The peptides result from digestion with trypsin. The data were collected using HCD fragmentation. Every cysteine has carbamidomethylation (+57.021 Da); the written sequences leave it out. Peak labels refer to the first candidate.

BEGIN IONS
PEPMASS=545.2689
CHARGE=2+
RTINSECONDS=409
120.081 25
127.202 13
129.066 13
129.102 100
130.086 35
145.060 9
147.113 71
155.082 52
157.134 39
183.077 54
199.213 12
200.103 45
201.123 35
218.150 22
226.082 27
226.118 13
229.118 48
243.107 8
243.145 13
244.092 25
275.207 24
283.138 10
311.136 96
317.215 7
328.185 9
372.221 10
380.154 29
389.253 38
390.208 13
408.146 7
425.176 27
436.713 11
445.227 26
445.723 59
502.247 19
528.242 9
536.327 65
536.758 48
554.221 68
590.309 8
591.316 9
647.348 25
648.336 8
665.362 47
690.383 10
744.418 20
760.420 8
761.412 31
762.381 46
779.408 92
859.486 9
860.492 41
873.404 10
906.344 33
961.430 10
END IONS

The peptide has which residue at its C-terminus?
It is lysine (K).

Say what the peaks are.
mz,ion
147.113,y1 +K
275.207,y2 +K
389.253,y3 +N
536.327,y4 +F
665.362,y5 +E
779.408,y6 +N
390.208,y6(2+)
183.077,b2 +(pyro)-QA
311.136,b3 +Q
425.176,b4 +N
554.221,b5 +E
129.102,y1-H2O
130.086,y1-NH3
372.221,y3-NH3
647.348,y5-H2O
648.336,y5-NH3
762.381,y6-NH3
445.227,y7-H2O(2+)
445.723,y7-NH3(2+)
408.146,b4-NH3
155.082,a2
283.138,a3
536.758,parent-NH3(2+)
200.103,internal AQ
226.082,internal NE-H2O
243.107,internal QN
243.145,internal NK
244.092,internal NE
120.081,Imm-F

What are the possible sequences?
(pyro)-QAQNEFNKK
Confidence in the match: firm

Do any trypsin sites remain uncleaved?
The chain stayed uncut after K8, which makes 1.

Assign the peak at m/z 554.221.
m/z 554.221 represents b5, namely the first 5 residues (QAQNE), charge 1+.